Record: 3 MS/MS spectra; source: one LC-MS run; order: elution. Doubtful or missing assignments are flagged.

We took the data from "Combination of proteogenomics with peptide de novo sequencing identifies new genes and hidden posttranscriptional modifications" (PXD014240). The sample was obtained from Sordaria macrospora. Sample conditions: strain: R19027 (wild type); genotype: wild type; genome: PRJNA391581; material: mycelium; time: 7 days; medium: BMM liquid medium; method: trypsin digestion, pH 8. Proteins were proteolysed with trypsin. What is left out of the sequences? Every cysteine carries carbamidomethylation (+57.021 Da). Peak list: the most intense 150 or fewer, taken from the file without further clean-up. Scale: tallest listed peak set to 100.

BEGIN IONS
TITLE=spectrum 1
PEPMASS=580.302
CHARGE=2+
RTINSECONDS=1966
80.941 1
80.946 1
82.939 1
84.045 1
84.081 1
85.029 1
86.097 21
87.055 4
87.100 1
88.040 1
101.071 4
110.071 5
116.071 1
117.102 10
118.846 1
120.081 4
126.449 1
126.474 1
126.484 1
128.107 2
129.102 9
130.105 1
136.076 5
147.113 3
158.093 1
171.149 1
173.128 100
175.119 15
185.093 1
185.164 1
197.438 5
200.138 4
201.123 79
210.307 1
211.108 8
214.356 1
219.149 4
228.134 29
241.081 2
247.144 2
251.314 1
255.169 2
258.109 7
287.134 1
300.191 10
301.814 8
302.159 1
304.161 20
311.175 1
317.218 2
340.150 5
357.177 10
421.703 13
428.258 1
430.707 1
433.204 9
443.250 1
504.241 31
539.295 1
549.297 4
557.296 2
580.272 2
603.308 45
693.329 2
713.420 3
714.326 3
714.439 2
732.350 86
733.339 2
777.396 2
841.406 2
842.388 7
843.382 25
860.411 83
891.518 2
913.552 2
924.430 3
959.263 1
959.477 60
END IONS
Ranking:
* SIVQEVAEER	very high, 99%
Fragment ions: 175.119 is y(1)+, 304.161 is y(2)+, 433.204 is y(3)+, 504.241 is y(4)+, 603.308 is y(5)+, 302.159 is y(5)++, 732.350 is y(6)+, 860.411 is y(7)+, 430.707 is y(7)++, 959.477 is y(8)+, 201.123 is b(2)+, 300.191 is b(3)+, 557.296 is b(5)+, 158.093 is y(1)-NH3+, 287.134 is y(2)-NH3+, 843.382 is y(7)-NH3+, 421.703 is y(7)-H2O++, 173.128 is a(2)+, 200.138 is int(VQ-CO), 228.134 is int(VQ), 258.109 is int(QE), 357.177 is int(VQE), 84.045 is E-H2O immonium, 86.097 is L/I immonium, 101.071 is Q immonium, 87.100 is L/I immonium M+1

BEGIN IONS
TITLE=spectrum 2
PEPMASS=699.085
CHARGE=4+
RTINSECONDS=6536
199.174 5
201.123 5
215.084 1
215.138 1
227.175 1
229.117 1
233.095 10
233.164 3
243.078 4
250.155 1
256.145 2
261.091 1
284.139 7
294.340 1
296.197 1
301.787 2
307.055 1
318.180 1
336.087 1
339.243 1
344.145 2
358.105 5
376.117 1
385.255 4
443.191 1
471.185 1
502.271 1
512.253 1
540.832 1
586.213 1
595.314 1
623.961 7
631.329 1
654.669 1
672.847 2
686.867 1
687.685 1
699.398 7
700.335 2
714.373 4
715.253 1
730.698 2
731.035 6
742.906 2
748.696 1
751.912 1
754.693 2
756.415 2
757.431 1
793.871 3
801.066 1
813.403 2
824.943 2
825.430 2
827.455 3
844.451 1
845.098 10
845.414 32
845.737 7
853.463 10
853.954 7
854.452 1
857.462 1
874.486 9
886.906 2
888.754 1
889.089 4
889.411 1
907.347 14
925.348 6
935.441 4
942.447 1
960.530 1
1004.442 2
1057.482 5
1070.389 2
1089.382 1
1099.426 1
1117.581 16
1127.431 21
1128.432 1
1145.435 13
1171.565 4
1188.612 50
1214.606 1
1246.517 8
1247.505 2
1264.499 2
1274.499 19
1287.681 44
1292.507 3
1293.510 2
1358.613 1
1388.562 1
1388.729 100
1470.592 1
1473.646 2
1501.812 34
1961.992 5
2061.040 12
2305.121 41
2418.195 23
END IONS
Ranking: unidentified

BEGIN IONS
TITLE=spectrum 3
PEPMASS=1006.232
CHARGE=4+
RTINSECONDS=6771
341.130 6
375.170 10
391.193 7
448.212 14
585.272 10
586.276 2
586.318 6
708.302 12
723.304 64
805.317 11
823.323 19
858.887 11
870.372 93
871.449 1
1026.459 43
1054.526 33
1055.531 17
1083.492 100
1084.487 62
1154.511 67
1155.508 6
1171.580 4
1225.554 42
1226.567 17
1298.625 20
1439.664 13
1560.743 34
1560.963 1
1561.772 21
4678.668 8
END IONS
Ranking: unassigned